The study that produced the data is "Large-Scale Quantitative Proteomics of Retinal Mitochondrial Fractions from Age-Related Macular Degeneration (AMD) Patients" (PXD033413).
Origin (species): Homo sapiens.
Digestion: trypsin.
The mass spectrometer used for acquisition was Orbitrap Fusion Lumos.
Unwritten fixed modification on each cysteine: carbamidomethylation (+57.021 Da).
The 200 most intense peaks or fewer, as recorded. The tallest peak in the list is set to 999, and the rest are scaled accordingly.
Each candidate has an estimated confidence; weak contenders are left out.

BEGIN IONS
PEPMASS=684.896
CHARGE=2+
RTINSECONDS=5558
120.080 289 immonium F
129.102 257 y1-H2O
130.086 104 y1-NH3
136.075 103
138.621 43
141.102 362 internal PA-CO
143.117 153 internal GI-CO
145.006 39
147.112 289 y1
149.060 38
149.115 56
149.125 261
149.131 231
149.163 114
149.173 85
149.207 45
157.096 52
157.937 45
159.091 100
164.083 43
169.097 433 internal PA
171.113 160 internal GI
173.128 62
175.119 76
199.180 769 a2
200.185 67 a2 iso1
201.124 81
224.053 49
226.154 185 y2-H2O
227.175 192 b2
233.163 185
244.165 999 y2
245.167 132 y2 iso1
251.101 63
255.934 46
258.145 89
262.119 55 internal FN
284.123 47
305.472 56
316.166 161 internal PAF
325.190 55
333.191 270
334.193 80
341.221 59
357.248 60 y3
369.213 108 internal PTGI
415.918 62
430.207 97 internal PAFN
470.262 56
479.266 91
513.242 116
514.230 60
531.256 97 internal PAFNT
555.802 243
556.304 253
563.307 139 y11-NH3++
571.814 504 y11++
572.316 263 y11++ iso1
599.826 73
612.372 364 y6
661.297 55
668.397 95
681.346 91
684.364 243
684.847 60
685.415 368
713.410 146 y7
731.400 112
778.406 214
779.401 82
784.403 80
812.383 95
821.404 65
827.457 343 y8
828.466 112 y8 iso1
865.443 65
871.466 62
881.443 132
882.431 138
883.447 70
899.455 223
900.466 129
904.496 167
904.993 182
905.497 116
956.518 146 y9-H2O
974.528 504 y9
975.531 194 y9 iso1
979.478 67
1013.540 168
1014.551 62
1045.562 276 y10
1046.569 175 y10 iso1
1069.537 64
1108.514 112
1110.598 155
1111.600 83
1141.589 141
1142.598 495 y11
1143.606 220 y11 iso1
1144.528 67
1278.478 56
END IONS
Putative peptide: LLPAFNTPTGIPK
Confidence: near certain, 99%
Monoisotopic mass: 1367.7813 Da; Matched intensity: 55%; Backbone bonds with an ion: 9 of 12; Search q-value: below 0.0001; Protein match: Mannosyl-oligosaccharide 1,2-alpha-mannosidase IC (MAN1C1, Q9NR34); Residues: 291-303; Neutral mass: 1367.777 Da; Residues whose order the peaks leave open: P8-G10